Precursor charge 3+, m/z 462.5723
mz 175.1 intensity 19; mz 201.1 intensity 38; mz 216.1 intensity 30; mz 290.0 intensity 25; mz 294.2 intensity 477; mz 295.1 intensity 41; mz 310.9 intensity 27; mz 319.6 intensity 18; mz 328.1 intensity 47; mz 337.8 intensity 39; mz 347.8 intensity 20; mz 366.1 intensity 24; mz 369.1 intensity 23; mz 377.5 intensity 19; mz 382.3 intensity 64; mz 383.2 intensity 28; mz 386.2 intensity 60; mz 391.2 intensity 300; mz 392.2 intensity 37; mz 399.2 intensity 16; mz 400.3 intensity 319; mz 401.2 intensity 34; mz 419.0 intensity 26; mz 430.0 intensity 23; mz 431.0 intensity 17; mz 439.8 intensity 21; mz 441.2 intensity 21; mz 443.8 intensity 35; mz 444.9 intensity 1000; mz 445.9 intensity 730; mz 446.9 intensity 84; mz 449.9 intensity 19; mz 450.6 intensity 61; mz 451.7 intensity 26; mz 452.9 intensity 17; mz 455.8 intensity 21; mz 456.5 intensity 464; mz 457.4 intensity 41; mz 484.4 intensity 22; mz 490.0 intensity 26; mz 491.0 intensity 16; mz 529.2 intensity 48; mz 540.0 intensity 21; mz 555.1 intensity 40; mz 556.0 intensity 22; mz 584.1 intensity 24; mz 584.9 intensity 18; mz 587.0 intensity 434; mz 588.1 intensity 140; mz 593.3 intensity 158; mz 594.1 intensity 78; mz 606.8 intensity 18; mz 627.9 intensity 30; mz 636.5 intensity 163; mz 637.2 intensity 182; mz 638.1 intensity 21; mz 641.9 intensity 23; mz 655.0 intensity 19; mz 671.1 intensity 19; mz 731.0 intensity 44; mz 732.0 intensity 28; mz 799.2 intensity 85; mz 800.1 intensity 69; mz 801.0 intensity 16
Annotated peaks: 290.0: y2 +DR; 419.0: y3 +E; 490.0: y4 +A; 587.0: y5 +P; 294.2: y5²⁺; 731.0: y7 +GS; 366.1: y7²⁺; 430.0: y8²⁺ +Q; 529.2: y10²⁺ +PT; 593.3: y11²⁺ +K; 636.5: y12²⁺ +S; 328.1: b6²⁺; 799.2: b8 +GS; 400.3: b8²⁺; 391.2: b8-H2O²⁺; 456.5: precursor-H2O³⁺; 588.1: y5 13C
Suggested sequence: ISKPTQGSPAEDR
Certainty: 0.99
Calculated mass: 1384.6947 Da
Precursor error: +0.3 ppm
Matched intensity: 46%
Backbone bonds with an ion: 9 of 12
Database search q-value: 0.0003
Neutral mass: 1384.695 Da
Stretches of unproven order: P4-T5, G7-S8, D12-R13

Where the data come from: The digest was prepared with trypsin. Fragmentation by CID. Fragment m/z values are accurate only to about 0.5.